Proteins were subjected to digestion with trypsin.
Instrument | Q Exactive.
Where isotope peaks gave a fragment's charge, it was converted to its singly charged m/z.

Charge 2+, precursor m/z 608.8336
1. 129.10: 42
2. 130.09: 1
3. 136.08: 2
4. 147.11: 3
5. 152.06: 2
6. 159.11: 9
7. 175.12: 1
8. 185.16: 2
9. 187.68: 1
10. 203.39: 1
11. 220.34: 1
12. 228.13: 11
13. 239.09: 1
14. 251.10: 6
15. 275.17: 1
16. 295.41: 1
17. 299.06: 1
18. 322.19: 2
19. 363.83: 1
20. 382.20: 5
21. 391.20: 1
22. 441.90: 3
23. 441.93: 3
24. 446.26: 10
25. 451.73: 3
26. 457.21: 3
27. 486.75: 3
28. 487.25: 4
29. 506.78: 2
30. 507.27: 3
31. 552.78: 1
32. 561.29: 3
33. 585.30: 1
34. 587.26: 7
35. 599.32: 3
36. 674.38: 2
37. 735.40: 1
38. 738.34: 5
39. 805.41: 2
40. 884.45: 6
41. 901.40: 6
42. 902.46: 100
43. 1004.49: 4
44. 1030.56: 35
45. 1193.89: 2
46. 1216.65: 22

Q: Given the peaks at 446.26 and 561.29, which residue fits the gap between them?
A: The residue matching the gap of 115.03 is aspartate (D), residue mass 115.03.

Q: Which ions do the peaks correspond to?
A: 147.11: y1; 446.26: y4; 561.29: y5; 674.38: y6; 805.41: y7; 902.46: y8; 451.73: y8 2+; 1030.56: y9; 129.10: y1-H2O; 130.09: y1-NH3; 884.45: y8-H2O; 506.78: y9-H2O 2+; 507.27: y9-NH3 2+; 159.11: a2; 1216.65: precursor; 457.21: PMLD internal

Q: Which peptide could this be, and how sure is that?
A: SVKPMLDGLEK (prob. 99%)

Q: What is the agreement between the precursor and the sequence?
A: The computed m/z is 608.8339; the error is therefore -0.5 ppm.

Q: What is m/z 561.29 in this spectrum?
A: The peak at m/z 561.29 comes from y5, that is, the last 5 residues (DGLEK), charge 1+.

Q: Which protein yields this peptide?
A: Protein TIC 100 (TIC100, Q8LPR8), residues 583 to 593; number of other genes with the same peptide: 4.

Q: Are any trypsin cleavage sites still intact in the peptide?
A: No missed cleavages.